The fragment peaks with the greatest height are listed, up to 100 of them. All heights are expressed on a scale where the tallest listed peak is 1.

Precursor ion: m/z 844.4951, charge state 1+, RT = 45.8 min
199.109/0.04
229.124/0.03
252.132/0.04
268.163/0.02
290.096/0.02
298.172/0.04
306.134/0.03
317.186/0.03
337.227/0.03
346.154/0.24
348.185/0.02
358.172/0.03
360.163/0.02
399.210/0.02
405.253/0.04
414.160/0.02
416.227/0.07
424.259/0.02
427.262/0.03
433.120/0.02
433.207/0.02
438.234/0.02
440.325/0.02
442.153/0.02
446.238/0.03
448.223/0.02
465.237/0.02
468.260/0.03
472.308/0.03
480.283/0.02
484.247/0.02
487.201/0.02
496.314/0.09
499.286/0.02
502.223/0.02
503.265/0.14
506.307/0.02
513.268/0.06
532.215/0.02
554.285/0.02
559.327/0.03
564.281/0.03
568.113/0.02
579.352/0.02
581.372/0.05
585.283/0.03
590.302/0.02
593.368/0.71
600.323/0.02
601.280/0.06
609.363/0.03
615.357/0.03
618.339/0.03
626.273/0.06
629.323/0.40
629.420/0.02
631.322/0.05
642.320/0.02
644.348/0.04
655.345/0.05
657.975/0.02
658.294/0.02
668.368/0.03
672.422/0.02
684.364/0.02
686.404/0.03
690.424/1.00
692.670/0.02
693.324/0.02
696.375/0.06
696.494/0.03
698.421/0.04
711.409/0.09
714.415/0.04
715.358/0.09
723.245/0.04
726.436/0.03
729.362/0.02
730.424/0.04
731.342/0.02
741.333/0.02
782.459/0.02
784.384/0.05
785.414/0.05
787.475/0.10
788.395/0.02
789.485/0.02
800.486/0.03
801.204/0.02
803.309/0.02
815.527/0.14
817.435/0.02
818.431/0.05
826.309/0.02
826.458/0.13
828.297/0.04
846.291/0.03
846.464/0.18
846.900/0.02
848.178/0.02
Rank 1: GPPPPGPIL (fairly confident)
Modified residues: none
Chemical formula: C41H65N9O10
Error: +2.8 ppm
Matched intensity: 37%
From protein: Mediator of RNA polymerase II transcription subunit 25 (MED25, Q71SY5)
Measured neutral mass: 843.488 Da
Assigned peaks:
  690.424 y7
  593.368 y6
  503.265 b6
  787.475 y8
  496.314 y5
  252.132 b3
  559.327 int. PPPGPI
  446.238 b5
  268.163 int. GPI
  600.323 b7

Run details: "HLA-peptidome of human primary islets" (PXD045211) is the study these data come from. Sample origin: Homo sapiens. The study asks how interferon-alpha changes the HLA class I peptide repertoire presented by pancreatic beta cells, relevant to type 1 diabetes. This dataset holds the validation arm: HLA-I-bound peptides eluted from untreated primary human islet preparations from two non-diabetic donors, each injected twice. The sample: material: pancreatic islets; clinical group: non-diabetic donor; treatment: none (untreated); extract: HLA class I-bound peptides (W6/32 immunoprecipitation). Sample preparation did not include digestion with a protease. Instrument | timsTOF SCP.